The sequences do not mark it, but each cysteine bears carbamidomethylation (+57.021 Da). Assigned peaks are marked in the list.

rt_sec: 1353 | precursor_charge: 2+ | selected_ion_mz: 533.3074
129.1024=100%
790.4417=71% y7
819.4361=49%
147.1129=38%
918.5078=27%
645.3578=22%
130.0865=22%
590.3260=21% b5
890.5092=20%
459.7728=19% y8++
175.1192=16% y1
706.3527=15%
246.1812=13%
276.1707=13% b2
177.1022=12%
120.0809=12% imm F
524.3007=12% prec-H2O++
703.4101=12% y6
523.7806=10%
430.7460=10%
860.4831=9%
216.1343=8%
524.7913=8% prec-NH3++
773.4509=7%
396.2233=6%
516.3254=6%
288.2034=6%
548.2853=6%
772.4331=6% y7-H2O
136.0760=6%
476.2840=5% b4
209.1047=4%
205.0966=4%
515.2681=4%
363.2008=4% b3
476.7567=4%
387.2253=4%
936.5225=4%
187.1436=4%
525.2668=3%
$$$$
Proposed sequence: FKSINTTVR
Match confidence: secure
Backbone bonds with an ion: 6 of 8; Neutral mass: 1064.600 Da; Residues the ladder does not order: T6-V8
Looks chimeric with: LYRDTGLVK, charge 2, m/z 532.81; its peaks: y1 147.1129, y2 246.1812, b4 548.2853, b6 706.3527, b7 819.4361, b8 918.5078

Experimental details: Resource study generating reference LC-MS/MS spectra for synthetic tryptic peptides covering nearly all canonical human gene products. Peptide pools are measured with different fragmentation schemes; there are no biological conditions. Fragmented by HCD. Source: synthetic peptides.